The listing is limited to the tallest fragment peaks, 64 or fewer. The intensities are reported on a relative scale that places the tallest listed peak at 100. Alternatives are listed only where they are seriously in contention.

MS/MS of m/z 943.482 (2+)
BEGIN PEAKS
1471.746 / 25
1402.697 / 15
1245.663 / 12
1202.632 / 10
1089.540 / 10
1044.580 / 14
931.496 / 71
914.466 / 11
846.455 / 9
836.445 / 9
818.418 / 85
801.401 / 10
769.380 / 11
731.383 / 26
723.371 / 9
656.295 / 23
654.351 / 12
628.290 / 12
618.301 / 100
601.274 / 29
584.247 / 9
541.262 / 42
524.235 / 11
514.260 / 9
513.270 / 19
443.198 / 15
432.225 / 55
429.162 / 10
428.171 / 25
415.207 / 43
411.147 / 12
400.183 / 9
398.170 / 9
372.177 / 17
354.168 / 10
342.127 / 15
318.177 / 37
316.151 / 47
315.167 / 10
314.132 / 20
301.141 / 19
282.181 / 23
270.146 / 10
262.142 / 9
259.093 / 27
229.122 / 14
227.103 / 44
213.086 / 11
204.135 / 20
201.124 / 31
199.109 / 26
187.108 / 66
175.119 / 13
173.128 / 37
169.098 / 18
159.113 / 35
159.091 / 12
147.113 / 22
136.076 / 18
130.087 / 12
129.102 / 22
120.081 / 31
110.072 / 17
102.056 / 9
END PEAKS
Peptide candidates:
#1 VSIDPESNIISIWNNGK, secure, 99%
Formula: C83H132N22O28
Share of listed intensity explained: 67%
Bonds covered: 12 of 16
Neutral mass: 1884.949 Da
Order not fixed by the main ion series: V1-S2, I3-D4, P5-E6, S7-N8
Peak labels: imm(E) at 102.056 | y1-18 at 129.102 | y1-17 at 130.087 | y1 at 147.113 | imm(W) at 159.091 | a2 at 159.113 | b2-18 at 169.098 | int SI-28 at 173.128 | b2 at 187.108 | int PE-28 at 199.109 | int SI at 201.124 | y2 at 204.135 | int DP at 213.086 | int PE at 227.103 | b3-18 at 282.181 | int SNI at 315.167 | int SID at 316.151 | y3 at 318.177 | int DPE at 342.127 | int DPES at 429.162 | y4 at 432.225 | int PESNI at 541.262 | y5-17 at 601.274 | y5 at 618.301 | int PESNII at 654.351 | y6 at 731.383 | y7 at 818.418 | y8-17 at 914.466 | y8 at 931.496 | y9 at 1044.580 | y11 at 1245.663 | y13 at 1471.746

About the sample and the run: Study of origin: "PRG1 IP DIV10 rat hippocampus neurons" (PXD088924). The sample is from Rattus norvegicus. Recorded for this sample: material: primary hippocampal neurons, immunoprecipitate; time: 10 days in vitro. Digestion was done with trypsin. Acquisition was done on Q Exactive HF-X. Note that fragments of known charge are reported as if singly charged.